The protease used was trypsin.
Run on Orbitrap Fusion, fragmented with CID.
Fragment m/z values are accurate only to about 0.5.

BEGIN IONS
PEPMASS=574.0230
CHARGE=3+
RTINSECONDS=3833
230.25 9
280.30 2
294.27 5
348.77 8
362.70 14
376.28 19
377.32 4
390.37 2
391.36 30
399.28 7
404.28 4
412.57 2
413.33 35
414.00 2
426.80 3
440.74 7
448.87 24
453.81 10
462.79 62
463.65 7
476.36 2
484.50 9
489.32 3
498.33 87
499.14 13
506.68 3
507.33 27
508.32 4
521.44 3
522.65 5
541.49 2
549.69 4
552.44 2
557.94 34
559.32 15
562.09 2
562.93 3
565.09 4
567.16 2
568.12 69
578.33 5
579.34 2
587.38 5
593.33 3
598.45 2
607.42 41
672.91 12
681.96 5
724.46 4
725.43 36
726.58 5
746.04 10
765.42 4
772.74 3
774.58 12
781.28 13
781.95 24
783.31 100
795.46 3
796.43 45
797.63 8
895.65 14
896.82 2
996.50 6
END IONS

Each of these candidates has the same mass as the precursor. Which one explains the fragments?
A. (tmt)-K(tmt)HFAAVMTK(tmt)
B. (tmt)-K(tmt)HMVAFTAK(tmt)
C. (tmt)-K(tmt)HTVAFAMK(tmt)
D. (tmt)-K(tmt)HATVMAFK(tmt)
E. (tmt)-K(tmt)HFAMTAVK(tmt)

C.

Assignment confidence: 99%
Identified fragments:
mz,ion
376.28,y1
507.33,y2
578.33,y3
725.43,y4
796.43,y5
895.65,y6
996.50,y7
587.38,b1
294.27,b1^2
724.46,b2
413.33,b3^2
462.79,b4^2
498.33,b5^2
607.42,b7^2
672.91,b8^2
453.81,b4-H2O^2
568.12,precursor-H2O^3
377.32,y1 iso1
508.32,y2 iso1
579.34,y3 iso1
726.58,y4 iso1
896.82,y6 iso1